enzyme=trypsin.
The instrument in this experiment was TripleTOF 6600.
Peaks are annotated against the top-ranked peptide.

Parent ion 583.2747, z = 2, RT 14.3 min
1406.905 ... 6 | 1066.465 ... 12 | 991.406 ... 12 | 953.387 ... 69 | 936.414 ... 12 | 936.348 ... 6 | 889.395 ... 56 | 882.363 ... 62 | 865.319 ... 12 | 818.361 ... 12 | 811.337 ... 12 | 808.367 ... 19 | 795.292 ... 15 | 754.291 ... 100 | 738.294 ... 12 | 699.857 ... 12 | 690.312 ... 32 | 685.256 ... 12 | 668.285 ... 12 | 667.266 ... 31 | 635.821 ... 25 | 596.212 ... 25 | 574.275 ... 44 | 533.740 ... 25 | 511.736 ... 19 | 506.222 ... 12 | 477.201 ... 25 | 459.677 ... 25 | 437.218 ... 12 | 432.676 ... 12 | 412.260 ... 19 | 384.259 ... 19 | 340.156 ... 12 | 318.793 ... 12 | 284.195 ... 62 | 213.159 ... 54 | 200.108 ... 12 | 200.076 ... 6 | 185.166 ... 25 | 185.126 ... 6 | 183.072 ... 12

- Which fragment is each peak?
  int(LA) 185.126
a2 185.166
b2 213.159
b3 284.195
a4 384.259
b4 412.260
y7-H2O 2+ 432.676
y8 2+ 477.201
y9 2+ 533.740
parent-H2O 2+ 574.275
y5 667.266
y6 754.291
y7-NH3 865.319
y7 882.363
y8-CH4SO 889.395
y8-NH3 936.348
y8 953.387
y9 1066.465

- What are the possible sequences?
  VLAQSAC(cam)NM(ox)R [0.99]

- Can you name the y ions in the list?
  y5, y6, y7, y8 and y9.

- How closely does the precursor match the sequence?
  We calculate m/z 583.2763, so the error is -2.7 ppm.